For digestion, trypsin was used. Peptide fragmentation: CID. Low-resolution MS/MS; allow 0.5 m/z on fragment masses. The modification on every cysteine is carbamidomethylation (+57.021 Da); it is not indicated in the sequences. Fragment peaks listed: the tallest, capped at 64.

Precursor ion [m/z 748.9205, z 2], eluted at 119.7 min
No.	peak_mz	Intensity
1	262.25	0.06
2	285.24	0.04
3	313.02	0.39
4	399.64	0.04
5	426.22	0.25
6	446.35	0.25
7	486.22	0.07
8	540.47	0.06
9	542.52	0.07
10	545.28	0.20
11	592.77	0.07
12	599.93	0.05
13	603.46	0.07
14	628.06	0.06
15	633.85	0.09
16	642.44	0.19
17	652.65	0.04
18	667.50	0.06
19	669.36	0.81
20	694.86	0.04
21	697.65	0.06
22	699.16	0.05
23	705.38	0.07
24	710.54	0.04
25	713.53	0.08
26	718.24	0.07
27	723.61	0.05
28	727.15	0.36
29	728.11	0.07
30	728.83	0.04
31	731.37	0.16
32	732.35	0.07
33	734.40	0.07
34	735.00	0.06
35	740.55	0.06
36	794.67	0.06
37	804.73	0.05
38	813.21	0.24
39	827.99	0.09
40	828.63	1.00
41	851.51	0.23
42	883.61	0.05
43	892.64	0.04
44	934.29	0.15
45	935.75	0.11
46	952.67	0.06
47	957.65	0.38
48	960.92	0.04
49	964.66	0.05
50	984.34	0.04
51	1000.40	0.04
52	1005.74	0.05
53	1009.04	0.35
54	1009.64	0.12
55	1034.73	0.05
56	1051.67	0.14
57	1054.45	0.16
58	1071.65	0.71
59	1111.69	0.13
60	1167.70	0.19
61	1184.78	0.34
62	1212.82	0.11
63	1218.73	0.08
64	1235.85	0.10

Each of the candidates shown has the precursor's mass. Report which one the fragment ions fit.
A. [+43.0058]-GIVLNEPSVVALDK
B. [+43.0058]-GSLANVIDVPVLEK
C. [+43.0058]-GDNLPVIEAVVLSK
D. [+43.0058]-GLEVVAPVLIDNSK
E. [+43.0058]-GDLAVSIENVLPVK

A. Totals of matched b and y ions: 18 for A, 4 for B, 9 for C, 3 for D and 4 for E.

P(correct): 85%
Assignments: 262.25 -> y2, 446.35 -> y4, 545.28 -> y5, 731.37 -> y7, 828.63 -> y8, 957.65 -> y9, 1071.65 -> y10, 1184.78 -> y11, 642.44 -> y12²⁺, 699.16 -> y13²⁺, 313.02 -> b3, 426.22 -> b4, 540.47 -> b5, 669.36 -> b6, 952.67 -> b9, 1051.67 -> b10, 1235.85 -> b12, 713.53 -> y7-H2O, 1167.70 -> y11-NH3, 935.75 -> b9-NH3, 1034.73 -> b10-NH3, 1218.73 -> b12-NH3, 285.24 -> a3, 732.35 -> y7 M+1